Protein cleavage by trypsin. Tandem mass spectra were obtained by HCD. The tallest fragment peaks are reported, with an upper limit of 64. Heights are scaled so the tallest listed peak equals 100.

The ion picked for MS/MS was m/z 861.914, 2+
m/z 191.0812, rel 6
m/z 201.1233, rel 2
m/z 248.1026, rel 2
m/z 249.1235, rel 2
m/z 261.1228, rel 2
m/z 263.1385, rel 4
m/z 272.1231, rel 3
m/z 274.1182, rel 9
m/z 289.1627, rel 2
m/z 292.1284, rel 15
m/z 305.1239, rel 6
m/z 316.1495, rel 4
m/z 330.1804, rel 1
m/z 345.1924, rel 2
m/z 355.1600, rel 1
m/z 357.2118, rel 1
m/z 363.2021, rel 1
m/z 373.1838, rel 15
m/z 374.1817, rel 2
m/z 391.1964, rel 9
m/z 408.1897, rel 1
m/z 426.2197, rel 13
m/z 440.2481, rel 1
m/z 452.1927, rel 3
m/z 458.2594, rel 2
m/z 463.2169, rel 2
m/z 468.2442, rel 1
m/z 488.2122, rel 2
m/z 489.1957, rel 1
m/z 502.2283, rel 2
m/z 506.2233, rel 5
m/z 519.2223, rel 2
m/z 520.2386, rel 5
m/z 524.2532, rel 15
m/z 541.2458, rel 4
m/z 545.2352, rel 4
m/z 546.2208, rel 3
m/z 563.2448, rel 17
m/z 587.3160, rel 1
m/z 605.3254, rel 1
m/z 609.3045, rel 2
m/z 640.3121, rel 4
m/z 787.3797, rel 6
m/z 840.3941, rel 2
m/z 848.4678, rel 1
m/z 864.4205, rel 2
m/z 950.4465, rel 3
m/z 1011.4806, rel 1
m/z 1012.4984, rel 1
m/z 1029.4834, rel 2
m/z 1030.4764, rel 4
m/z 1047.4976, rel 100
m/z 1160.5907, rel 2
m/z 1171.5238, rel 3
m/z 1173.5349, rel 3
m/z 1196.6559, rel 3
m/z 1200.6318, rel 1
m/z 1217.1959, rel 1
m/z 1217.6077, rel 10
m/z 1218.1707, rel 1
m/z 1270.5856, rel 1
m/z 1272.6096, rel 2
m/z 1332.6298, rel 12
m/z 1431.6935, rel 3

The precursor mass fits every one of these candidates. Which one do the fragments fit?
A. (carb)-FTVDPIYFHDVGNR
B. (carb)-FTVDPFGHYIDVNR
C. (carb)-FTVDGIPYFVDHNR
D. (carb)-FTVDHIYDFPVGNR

C, sequence (carb)-FTVDGIPYFVDHNR. Matching b and y ions: 9 for A, 9 for B, 18 for C and 9 for D.

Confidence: confident, 99%
Interpreted peaks:
- 191.0812: b1
- 201.1233: TV internal
- 261.1228: PY internal
- 272.1231: VDG internal
- 274.1182: b2-H2O
- 289.1627: y2
- 292.1284: b2
- 316.1495: TVD internal
- 363.2021: a3
- 373.1838: b3-H2O
- 391.1964: b3
- 408.1897: PYF internal
- 426.2197: y3
- 488.2122: b4-H2O
- 506.2233: b4
- 524.2532: y8++
- 541.2458: y4
- 545.2352: b5-H2O
- 563.2448: b5
- 609.3045: y10++
- 640.3121: y5
- 787.3797: y6
- 950.4465: y7
- 1029.4834: y8-H2O
- 1030.4764: y8-NH3
- 1047.4976: y8
- 1160.5907: y9
- 1217.6077: y10
- 1332.6298: y11
- 1431.6935: y12